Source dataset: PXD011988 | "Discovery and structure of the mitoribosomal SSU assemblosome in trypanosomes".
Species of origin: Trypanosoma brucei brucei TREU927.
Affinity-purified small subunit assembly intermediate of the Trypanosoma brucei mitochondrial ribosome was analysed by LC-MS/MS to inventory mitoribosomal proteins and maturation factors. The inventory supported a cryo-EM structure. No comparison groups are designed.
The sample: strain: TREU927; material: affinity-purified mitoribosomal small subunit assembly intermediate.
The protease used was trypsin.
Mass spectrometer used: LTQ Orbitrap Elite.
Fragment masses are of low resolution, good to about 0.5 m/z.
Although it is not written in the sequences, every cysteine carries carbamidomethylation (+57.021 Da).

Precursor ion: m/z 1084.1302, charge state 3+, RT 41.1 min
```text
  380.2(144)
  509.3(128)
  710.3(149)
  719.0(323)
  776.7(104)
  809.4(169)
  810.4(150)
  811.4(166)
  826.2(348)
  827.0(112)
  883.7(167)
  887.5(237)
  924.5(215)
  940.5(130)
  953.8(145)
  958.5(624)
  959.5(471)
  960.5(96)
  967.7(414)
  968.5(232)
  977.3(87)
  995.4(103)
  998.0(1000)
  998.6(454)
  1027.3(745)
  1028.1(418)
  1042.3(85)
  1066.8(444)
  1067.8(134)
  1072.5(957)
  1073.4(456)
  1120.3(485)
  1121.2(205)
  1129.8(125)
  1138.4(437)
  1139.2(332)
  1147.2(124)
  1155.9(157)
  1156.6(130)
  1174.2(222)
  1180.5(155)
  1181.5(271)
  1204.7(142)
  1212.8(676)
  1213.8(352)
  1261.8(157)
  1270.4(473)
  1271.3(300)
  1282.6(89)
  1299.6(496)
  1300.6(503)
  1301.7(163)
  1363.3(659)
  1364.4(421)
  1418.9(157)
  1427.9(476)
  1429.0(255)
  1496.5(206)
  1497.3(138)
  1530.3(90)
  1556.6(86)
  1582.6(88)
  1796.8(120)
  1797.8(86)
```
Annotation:
ion	m/z
y8	887.5
y9	958.5
y12	1299.6
y13^2	719.0
y14^2	776.7
y15^2	826.2
y16^2	883.7
y19^2	1027.3
y21^2	1120.3
y22^2	1155.9
y23^2	1212.8
y24^2	1270.4
y25^2	1363.3
y26^2	1427.9
y27^2	1496.5
y27^3	998.0
b20^2	1147.2
y12-NH3	1282.6
b3-NH3	380.2
b4-NH3	509.3
b6-H2O	809.4
b8-NH3	995.4
b10-H2O	1180.5
b10-NH3	1181.5
b14-H2O	1582.6
y9 iso1	959.5
y12 iso1	1300.6
Potential peptides:
1. QMHEWDNAADSSLDVDHPEDAPFGQGPER	99%
Mods: none
Elemental formula: C137H196N40O51S
Cleavages seen: 15 of 28
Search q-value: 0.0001
Organism: Trypanosoma brucei
Neutral mass: 3249.369 Da